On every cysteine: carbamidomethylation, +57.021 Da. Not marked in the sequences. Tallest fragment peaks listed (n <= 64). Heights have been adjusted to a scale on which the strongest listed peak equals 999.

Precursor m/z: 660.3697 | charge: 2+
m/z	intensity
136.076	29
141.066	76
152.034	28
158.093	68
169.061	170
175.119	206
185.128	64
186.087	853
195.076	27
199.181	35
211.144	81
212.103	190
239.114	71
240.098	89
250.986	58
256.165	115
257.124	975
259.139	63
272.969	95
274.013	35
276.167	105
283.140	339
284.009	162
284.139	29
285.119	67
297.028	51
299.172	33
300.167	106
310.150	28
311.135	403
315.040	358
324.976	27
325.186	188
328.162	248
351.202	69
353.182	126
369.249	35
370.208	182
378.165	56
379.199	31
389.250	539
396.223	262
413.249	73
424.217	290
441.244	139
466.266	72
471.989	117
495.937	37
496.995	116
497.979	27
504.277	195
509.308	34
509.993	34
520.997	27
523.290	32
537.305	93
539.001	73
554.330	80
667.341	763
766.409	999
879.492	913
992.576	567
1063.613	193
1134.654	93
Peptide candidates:
#1 ANAALLVYDITR (prob. 99%)
Elemental formula: C59H98N16O18 | Theoretical neutral mass: 1318.7245 Da | Backbone bonds with an ion: 10 of 11 | Source protein: Ras-related protein Rab-17 (RAB17, Q9H0T7) | Position in protein: 91-102 | Protein's organism: Homo sapiens | Measured neutral mass: 1318.725 Da | Residues whose order the peaks leave open: A1-N2
Fragment ions:
y6: 766.409
b3: 257.124
y7: 879.492
b2: 186.087
y5: 667.341
y8: 992.576
y3: 389.250
b4-17: 311.135
b5-17: 424.217
b4: 328.162
y1: 175.119
y4: 504.277
y9: 1063.613
int(NAAL): 370.208
b2-17: 169.061
b5: 441.244
int(AAL): 256.165
a4: 300.167
y2: 276.167
y10: 1134.654
b6-17: 537.305
b3-17: 240.098
b6: 554.330
a5: 413.249
b3-18: 239.114
a2: 158.093
int(AL): 185.128
y2-17: 259.139
int(VYD): 378.165
int(AALL): 369.249
imm Y: 136.076
b4-18: 310.150

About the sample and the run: Organism(s): Homo sapiens. Fragmentation was done with HCD.